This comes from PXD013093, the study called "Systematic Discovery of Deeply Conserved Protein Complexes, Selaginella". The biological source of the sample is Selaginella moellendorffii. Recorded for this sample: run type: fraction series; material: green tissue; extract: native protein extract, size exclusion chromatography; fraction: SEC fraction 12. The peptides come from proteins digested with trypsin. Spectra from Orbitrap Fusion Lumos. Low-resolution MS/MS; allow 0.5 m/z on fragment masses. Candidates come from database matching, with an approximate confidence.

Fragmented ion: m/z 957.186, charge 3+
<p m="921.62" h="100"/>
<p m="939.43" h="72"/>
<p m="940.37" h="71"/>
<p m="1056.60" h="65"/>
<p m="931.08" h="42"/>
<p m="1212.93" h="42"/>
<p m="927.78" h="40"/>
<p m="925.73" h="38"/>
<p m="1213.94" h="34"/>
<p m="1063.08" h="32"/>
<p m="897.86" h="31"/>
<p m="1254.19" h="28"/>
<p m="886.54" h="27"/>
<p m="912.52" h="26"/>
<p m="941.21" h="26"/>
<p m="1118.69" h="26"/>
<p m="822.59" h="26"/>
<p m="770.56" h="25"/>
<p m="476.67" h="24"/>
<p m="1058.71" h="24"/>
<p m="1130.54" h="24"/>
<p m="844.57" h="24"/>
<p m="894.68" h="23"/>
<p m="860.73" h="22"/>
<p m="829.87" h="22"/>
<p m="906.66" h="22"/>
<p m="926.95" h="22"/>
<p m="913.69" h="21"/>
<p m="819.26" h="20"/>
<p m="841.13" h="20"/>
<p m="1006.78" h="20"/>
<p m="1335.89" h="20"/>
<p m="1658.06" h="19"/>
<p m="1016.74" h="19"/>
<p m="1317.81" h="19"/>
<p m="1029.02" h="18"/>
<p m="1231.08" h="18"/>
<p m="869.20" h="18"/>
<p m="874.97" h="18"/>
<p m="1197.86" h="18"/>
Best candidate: VAAEGISVWNPAFDVTPAALISAIITDK (prob. 0.60)
Observed mass: 2868.536 Da
Fragment annotation:
<p m="921.62" h="100"/> "unknown"
<p m="939.43" h="72"/> "unknown"
<p m="940.37" h="71"/> "unknown"
<p m="1056.60" h="65"/> "unknown"
<p m="931.08" h="42"/> "unknown"
<p m="1212.93" h="42"/> "y12"
<p m="927.78" h="40"/> "unknown"
<p m="925.73" h="38"/> "unknown"
<p m="1213.94" h="34"/> "y12 isotope"
<p m="1063.08" h="32"/> "unknown"
<p m="897.86" h="31"/> "unknown"
<p m="1254.19" h="28"/> "b25++"
<p m="886.54" h="27"/> "unknown"
<p m="912.52" h="26"/> "unknown"
<p m="941.21" h="26"/> "unknown"
<p m="1118.69" h="26"/> "unknown"
<p m="822.59" h="26"/> "unknown"
<p m="770.56" h="25"/> "unknown"
<p m="476.67" h="24"/> "y4"
<p m="1058.71" h="24"/> "unknown"
<p m="1130.54" h="24"/> "unknown"
<p m="844.57" h="24"/> "unknown"
<p m="894.68" h="23"/> "unknown"
<p m="860.73" h="22"/> "y8"
<p m="829.87" h="22"/> "b16++ or y16-NH3++"
<p m="906.66" h="22"/> "unknown"
<p m="926.95" h="22"/> "unknown"
<p m="913.69" h="21"/> "unknown"
<p m="819.26" h="20"/> "unknown"
<p m="841.13" h="20"/> "unknown"
<p m="1006.78" h="20"/> "unknown"
<p m="1335.89" h="20"/> "unknown"
<p m="1658.06" h="19"/> "b16"
<p m="1016.74" h="19"/> "unknown"
<p m="1317.81" h="19"/> "unknown"
<p m="1029.02" h="18"/> "unknown"
<p m="1231.08" h="18"/> "unknown"
<p m="869.20" h="18"/> "b17-H2O++"
<p m="874.97" h="18"/> "unknown"
<p m="1197.86" h="18"/> "b24++"